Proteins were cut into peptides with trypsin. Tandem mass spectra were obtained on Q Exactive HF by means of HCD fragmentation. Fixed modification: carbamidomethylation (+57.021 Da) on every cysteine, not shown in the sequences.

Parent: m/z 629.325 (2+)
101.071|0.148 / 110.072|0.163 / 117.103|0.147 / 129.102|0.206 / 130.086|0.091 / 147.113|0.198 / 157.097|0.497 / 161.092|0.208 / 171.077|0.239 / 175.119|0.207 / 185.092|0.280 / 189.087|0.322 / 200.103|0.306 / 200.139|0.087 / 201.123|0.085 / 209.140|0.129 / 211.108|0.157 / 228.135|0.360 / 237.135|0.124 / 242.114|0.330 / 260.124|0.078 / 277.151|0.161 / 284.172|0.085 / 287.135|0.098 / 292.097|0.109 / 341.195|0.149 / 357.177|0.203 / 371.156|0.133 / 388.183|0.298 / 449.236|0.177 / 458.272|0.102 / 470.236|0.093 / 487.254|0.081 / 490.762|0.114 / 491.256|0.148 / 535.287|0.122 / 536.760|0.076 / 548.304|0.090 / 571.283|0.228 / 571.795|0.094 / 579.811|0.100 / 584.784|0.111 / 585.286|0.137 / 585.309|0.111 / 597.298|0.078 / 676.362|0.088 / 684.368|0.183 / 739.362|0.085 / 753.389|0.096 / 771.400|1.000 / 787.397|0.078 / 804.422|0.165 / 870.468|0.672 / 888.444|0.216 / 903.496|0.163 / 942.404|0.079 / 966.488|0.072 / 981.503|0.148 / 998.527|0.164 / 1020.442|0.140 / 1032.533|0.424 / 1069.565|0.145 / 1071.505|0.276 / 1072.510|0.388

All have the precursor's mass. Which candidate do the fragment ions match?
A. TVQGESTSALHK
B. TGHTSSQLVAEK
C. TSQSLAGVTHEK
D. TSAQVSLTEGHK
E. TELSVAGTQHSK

D.

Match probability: 0.99
Peak annotations:
mz,ion
771.400,y7
870.468,y8
228.135,int QV
242.114,b3-H2O
189.087,b2
200.103,int AQ
388.183,b4
171.077,b2-H2O
571.283,y5
161.092,a2
129.102,y1-H2O
147.113,y1
684.368,y6
998.527,y9
110.072,immonium H
341.195,y3
491.256,y9-NH3 2+
101.071,immonium Q
981.503,y9-NH3
1069.565,y10
371.156,b4-NH3
535.287,y10 2+
490.762,y9-H2O 2+
287.135,int SAQ
753.389,y7-H2O
470.236,y4
130.086,y1-NH3
200.139,int QV-CO
284.172,y2
201.123,int SL
487.254,b5
260.124,b3